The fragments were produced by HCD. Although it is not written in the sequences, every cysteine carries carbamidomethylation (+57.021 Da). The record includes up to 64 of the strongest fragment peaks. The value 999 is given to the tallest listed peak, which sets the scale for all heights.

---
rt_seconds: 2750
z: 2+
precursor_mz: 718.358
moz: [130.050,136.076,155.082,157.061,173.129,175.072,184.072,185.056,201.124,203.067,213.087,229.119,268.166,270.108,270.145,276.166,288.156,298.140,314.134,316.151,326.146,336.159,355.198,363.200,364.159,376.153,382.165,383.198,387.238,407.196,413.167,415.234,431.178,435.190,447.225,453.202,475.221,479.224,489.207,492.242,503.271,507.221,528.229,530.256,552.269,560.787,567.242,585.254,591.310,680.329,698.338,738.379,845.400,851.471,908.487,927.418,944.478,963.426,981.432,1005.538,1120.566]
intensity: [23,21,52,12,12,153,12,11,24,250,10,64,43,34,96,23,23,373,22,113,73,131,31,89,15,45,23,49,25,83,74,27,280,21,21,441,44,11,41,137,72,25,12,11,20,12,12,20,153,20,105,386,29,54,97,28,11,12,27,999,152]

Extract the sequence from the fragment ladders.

At charge 2+, a precursor m/z of 718.358 gives a neutral mass of 1434.701 Da.

For the y series, read from the C-terminus and start from water plus a proton (19.018):
y2 276.166: +257.148 = a gap that fits E + K, or R + T (order open)
y3 363.200: +87.034 = S
y4 492.242: +129.042 = E
y5 591.310: +99.068 = V
y6 738.379: +147.069 = F
y7 851.471: +113.092 = L/I
y8 908.487: +57.016 = G
y9 1005.538: +97.051 = P
y10 1120.566: +115.028 = D
From the last y ion to the intact peptide (MH+): 315.14 = an unresolved gap

b series read N-terminus first; origin at a proton (1.007):
b2 203.067: +202.060 = a gap that fits A + M, or D + S (order open)
b3 316.151: +113.084 = L/I
b4 431.178: +115.027 = D
b5 528.229: +97.051 = P
b6 585.254: +57.025 = G
b7 698.338: +113.084 = L/I
b8 845.400: +147.062 = F
b9 944.478: +99.078 = V

Putting the steps together: <gap 202.060>LDPGLFVES<gap 257.148>. This is not a full sequence. L = Leu or Ile.

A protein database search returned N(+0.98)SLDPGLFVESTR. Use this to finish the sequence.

202.060 Da is N(+0.98)S, whose residues add up to 202.059.
257.148 Da is TR, whose residues add up to 257.149.
Calculated mass 1434.699 Da; observed 1434.701 Da.

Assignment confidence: 99%
What each peak is:
y(9)	1005.538
y(6)	738.379
b(3)-H2O	298.140
b(4)	431.178
b(2)	203.067
a(2)	175.072
y(5)	591.310
y(10)	1120.566
y(4)	492.242
b(3)	316.151
b(7)	698.338
y(8)	908.487
y(3)	363.200
b(4)-H2O	413.167
y(9)^2+	503.271
internal LD	229.119
y(7)	851.471
internal PG	155.082
internal PGL	268.166
internal DPG	270.108
b(8)	845.400
internal PGLF	415.234
internal SL	201.124
a(3)	288.156
y(2)	276.166
y(10)-NH3^2+	552.269
b(6)	585.254
b(7)-H2O	680.329
y(10)^2+	560.787
b(6)-H2O	567.242
internal SL-CO	173.129
b(5)	528.229
b(9)	944.478
b(2)-H2O	185.056
internal DP	213.087